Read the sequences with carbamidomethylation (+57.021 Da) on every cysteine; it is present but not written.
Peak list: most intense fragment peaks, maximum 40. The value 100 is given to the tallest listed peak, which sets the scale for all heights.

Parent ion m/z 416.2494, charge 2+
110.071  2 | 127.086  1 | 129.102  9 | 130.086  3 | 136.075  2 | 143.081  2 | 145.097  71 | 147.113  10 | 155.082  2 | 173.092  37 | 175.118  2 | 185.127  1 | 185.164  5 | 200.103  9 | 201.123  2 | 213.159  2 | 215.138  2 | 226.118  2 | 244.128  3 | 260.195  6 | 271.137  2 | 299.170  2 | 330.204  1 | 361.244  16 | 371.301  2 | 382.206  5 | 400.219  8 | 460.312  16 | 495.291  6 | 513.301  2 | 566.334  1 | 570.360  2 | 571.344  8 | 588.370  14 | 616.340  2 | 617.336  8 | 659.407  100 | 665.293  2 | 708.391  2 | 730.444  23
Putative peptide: TAAQVTLK
P(correct): 99%
Theoretical neutral mass: 830.4862 Da; Intensity explained: 89%; Protein: Core histone macro-H2A.2 (MACROH2A2, Q9P0M6); Order not shown by the fragments: none
Assignments: 129.102 (y1-H2O), 130.086 (y1-NH3), 143.081 (internal-AA), 145.097 (a2), 147.113 (y1), 155.082 (b2-H2O), 173.092 (b2), 200.103 (internal-AQ), 201.123 (internal-VT), 215.138 (internal-TL), 226.118 (b3-H2O), 244.128 (b3), 260.195 (y2), 271.137 (internal-AAQ), 299.170 (internal-AQV), 330.204 (y6++), 361.244 (y3), 400.219 (internal-AQVT), 460.312 (y4), 570.360 (y5-H2O), 571.344 (y5-NH3), 588.370 (y5), 659.407 (y6), 730.444 (y7)

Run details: Sample source (organism): Homo sapiens. The experiment used HCD for fragmentation.